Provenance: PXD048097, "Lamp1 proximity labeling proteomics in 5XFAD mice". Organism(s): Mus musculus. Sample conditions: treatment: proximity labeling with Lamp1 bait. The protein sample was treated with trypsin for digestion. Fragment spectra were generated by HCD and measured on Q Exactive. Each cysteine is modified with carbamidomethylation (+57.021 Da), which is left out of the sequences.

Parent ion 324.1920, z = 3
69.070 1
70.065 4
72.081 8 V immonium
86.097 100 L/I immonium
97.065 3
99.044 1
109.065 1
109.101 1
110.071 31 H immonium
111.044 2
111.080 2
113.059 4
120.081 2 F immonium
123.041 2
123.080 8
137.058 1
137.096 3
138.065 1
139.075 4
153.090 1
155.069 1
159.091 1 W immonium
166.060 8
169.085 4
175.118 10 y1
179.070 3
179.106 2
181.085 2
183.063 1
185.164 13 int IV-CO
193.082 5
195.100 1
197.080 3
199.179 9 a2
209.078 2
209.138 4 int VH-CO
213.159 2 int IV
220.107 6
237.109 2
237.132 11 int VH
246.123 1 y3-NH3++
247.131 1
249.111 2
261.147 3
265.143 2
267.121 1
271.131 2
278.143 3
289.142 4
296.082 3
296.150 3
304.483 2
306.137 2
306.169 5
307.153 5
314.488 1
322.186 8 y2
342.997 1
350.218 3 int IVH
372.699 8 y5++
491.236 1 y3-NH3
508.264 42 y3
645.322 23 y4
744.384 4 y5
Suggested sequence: LIVHWFR
Conf.: firm, 99%
Modifications: none | Bond coverage: 5 of 6 | Protein's organism: Mus musculus | Measured neutral mass: 969.554 Da | Residues the ladder does not order: none